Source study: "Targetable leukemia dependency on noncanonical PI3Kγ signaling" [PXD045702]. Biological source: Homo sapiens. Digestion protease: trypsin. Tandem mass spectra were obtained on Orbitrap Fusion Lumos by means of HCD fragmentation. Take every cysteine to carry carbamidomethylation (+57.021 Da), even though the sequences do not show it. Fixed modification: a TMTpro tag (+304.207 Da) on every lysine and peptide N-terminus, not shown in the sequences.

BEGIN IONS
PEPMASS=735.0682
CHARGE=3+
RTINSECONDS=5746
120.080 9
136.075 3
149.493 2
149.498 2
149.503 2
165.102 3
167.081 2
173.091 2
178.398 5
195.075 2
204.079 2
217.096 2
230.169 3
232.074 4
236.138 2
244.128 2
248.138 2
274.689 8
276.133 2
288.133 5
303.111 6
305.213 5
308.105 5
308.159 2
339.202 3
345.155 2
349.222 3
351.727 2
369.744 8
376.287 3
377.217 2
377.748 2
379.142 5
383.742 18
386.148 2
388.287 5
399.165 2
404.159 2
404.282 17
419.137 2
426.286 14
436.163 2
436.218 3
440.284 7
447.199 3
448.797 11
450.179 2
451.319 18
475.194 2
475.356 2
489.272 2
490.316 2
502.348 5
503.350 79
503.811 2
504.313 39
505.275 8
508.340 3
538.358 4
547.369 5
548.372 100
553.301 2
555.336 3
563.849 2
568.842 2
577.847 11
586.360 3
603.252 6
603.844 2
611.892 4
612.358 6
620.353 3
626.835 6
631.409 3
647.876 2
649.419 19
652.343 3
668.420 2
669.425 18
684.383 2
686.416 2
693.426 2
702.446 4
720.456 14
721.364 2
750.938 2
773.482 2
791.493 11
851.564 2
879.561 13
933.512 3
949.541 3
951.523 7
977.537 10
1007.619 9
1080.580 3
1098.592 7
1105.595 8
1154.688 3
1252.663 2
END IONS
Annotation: 120.080 (F immonium), 173.091 (internal AT), 204.079 (internal CA-CO), 232.074 (internal CA), 244.128 (internal AAT), 248.138 (internal QF-CO), 274.689 (y_2²⁺), 276.133 (internal QF), 303.111 (internal CAA), 305.213 (whole tag), 308.105 (internal FC), 339.202 (internal PLQ), 351.727 (y_4-H2O²⁺), 376.287 (a_1), 379.142 (internal FCA), 404.159 (internal CAAT), 404.282 (b_1), 436.163 (internal QFC), 450.179 (internal FCAA), 451.319 (y_1), 475.194 (internal PS[+79.9663]PL), 475.356 (a_2), 503.350 (b_2), 548.372 (y_2), 603.252 (internal PS[+79.9663]PLQ), 631.409 (y_3-H2O), 649.419 (y_3), 669.425 (b_4-H3PO4), 702.446 (y_4-H2O), 720.456 (y_4), 773.482 (y_5-H2O), 791.493 (y_5), 879.561 (b_6-H3PO4), 933.512 (y_6-H2O), 949.541 (a_6), 951.523 (y_6), 977.537 (b_6), 1007.619 (b_7-H3PO4), 1080.580 (y_7-H2O), 1098.592 (y_7), 1105.595 (b_7), 1154.688 (b_8-H3PO4), 1252.663 (b_8)
Candidates:
#1 VVPS[+79.9663]PLQFCAATPK 0.99
Chemical formula: C85[13C]14H162N19[15N]4O28PS
Precursor mass error: +2.7 ppm
Bond coverage: 10 of 13
Protein match: Little elongation complex subunit 1 (ICE1, Q9Y2F5)
Residues: 1709-1722
Protein's organism: Homo sapiens
Measured neutral mass: 2202.183 Da